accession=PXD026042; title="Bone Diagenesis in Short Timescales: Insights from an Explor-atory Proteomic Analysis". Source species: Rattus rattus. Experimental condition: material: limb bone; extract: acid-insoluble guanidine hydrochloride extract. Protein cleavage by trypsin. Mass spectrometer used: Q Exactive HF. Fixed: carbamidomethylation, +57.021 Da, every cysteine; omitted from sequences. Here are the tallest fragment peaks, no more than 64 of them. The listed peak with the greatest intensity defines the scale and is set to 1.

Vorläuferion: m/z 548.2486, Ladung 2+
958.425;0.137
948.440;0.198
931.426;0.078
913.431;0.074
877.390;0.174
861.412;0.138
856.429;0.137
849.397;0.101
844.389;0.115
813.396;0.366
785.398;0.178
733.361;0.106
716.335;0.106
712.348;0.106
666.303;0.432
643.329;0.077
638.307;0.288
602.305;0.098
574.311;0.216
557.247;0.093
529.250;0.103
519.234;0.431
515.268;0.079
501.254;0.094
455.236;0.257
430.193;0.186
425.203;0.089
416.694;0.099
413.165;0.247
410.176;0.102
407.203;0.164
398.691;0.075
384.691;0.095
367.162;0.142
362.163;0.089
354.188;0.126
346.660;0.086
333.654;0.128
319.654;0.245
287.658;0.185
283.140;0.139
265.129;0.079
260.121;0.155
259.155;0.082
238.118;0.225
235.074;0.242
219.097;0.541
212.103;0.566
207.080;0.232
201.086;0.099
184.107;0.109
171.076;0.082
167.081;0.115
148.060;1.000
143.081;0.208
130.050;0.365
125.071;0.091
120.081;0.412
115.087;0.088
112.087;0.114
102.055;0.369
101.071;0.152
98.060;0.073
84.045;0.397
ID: M[Oxidation]SQRFPNAE (99%)
Mass error: +1.1 ppm
Share of listed intensity explained: 69%
Bond coverage: 6 of 8
Source protein: Albumin (Alb, P02770)
Location: 243-251
Termini: one end was not made by the enzyme
Stretches of unproven order: M1-S2, P6-N7
Peaks accounted for:
y1: 148.060
internal PN: 212.103
y2: 219.097
b5: 666.303
b4: 519.234
Imm-F: 120.081
Imm-E-H2O: 84.045
Imm-E: 102.055
b7-CH4SO: 813.396
y1-H2O: 130.050
a5: 638.307
b4-CH4SO: 455.236
y4-NH3: 413.165
b2: 235.074
a2: 207.080
b8: 948.440
y4: 430.193
b7: 877.390
b4^2: 260.121
Imm-Q: 101.071
internal PNA: 283.140
y7: 861.412
b5^2: 333.654
y7-NH3: 844.389
Imm-R-NH3: 112.087
internal PN-CO: 184.107
y6-NH3: 716.335
y6: 733.361
a7: 849.397
y2-H2O: 201.086
b5-CH4SO: 602.305
b2-CH4SO: 171.076
internal RFPN: 515.268